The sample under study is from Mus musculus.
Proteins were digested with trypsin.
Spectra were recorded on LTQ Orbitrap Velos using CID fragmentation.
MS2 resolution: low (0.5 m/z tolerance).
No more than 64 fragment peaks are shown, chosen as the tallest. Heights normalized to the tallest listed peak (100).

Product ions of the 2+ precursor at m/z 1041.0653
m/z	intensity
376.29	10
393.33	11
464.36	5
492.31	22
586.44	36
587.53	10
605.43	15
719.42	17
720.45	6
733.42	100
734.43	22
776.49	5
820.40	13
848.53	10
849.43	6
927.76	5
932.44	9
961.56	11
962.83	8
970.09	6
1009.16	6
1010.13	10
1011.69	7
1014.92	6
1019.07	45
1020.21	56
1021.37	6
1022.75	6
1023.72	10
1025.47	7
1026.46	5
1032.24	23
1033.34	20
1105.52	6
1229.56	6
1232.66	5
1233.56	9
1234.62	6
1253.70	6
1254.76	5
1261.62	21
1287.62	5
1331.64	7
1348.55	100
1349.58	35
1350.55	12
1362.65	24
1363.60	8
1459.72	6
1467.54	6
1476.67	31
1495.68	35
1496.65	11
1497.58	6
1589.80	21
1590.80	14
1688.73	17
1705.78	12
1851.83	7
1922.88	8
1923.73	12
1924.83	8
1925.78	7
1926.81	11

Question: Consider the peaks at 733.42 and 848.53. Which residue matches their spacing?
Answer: That is a gap of 115.11, so it matches aspartate (D) (residue mass 115.03).

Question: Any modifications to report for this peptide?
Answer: Yes; a TMT 6/10/11-plex tag on the N-terminus, N-ethylmaleimide on C6 and a TMT 6/10/11-plex tag on K13.

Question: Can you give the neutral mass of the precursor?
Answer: That works out to 2080.116 Da: (m/z − 1.00728) × 2.

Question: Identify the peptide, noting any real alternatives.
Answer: [+229.1629]-YVLNTC[+125.0477]GQDFPLK[+229.1629]
Est. probability: 99%
Close rivals: none found

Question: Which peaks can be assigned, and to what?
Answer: 376.29 y1, 393.33 b1, 464.36 a2, 492.31 b2, 586.44 y3, 587.53 y3 isotope, 605.43 b3, 719.42 b4, 720.45 b4 isotope, 733.42 y4, 734.43 y4 isotope, 820.40 b5, 848.53 y5, 849.43 y5 isotope, 1032.24 precursor-H2O++, 1105.52 b7, 1233.56 b8, 1234.62 b8 isotope, 1261.62 y8, 1331.64 b9-NH3, 1348.55 b9, 1349.58 b9 isotope, 1362.65 y9, 1363.60 y9 isotope, 1459.72 y10-NH3, 1476.67 y10, 1495.68 b10, 1496.65 b10 isotope, 1589.80 y11, 1590.80 y11 isotope, 1688.73 y12 or b12-NH3, 1705.78 b12

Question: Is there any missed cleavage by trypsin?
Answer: None present.

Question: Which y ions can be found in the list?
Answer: y1, y3, y4, y5, y8, y9, y10 and y11.

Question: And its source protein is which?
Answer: Glucosaminyl (N-acetyl) transferase 2 (I blood group) (Gcnt2, Q6T5E4), residues 184 to 196.

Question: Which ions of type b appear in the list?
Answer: b1, b2, b3, b4, b5, b7, b8, b9, b10 and b12.